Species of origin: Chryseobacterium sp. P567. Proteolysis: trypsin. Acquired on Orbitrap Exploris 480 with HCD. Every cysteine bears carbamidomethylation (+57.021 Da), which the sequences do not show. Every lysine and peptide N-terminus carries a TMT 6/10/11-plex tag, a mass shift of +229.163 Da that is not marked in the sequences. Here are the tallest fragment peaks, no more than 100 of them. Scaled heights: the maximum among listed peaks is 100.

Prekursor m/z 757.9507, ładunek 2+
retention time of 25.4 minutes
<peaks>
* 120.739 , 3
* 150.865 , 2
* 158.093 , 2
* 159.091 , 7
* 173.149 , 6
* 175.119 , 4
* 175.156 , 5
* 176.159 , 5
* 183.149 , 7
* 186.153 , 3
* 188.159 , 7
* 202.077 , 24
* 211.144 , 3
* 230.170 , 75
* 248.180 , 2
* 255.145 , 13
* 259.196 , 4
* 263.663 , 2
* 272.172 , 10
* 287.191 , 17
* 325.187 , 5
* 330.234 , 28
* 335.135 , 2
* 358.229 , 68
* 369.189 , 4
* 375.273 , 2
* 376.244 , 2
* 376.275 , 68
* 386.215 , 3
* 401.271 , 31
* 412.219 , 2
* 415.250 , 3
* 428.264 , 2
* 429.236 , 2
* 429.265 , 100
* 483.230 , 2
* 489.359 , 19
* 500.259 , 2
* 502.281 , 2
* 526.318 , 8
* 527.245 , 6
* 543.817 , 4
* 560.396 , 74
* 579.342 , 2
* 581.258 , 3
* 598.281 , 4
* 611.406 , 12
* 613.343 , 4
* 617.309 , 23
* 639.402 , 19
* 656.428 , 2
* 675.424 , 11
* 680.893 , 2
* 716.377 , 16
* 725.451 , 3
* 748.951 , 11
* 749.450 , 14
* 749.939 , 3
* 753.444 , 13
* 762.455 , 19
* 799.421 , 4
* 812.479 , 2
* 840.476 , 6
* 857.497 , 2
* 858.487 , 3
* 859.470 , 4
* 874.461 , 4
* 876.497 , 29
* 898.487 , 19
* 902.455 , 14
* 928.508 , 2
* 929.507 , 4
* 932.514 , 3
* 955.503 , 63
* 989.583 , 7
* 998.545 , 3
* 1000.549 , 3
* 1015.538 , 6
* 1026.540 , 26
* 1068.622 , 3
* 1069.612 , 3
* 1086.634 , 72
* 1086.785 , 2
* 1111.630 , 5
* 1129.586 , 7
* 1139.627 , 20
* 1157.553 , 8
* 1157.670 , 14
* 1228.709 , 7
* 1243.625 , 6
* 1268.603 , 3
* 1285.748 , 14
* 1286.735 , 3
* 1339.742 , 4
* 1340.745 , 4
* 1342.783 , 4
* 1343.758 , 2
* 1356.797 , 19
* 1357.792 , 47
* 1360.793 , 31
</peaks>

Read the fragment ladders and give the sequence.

The neutral mass is 1513.887 Da for the 2+ precursor at m/z 757.9507.

y ladder as read from the C-terminus, with water plus a proton (19.018) as the base:
y1 376.275: +357.257 = K(+229.16)
y2 489.359: +113.084 = L/I
y3 560.396: +71.037 = A
y4 675.424: +115.028 = D
y5 762.455: +87.031 = S
y6 876.497: +114.042 = N
y7 989.583: +113.086 = L/I
y8 1086.634: +97.051 = P
y9 1157.670: +71.036 = A
y10 1228.709: +71.039 = A
MH+ minus the last y ion: 286.19 = G with the terminal +229.16

Beginning at a proton (1.007), read the b ions from the N-terminus:
b1 287.191: +286.184 = G with the terminal +229.16
b2 358.229: +71.038 = A
b3 429.265: +71.036 = A
b4 526.318: +97.053 = P
b5 639.402: +113.084 = L/I
b6 753.444: +114.042 = N
b7 840.476: +87.032 = S
b8 955.503: +115.027 = D
b9 1026.540: +71.037 = A
b10 1139.627: +113.087 = L/I
Mass difference, last b ion to MH+ minus H2O: 357.26 = K(+229.16)

The matched peptide is GAAPINSDAIK, calculated mass 1513.887 Da. These steps cannot tell L from I.

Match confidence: confident
Labelled peaks: int. PI-CO 183.15; int. PI 211.14; cleaved tag 230.17; a1 259.20; b1 287.19; int. PIN 325.19; a2 330.23; b2 358.23; y1 376.28; a3 401.27; int. PINS 412.22; b3 429.27; y2 489.36; b4 526.32; int. PINSD 527.25; y8 2+ 543.82; y3 560.40; y9 2+ 579.34; int. PINSDA 598.28; a5 611.41; b5 639.40; y4 675.42; a6 725.45; p-H2O 2+ 748.95; p-H2O 2+ isotope 749.45; b6 753.44; y5 762.46; a7 812.48; b7 840.48; y6-H2O 858.49; y6-NH3 859.47; y6 876.50; b8 955.50; y7 989.58; a9 998.55; b9 1026.54; y8-H2O 1068.62; y8-NH3 1069.61; y8 1086.63; a10 1111.63; b10 1139.63; y9 1157.67; y10 1228.71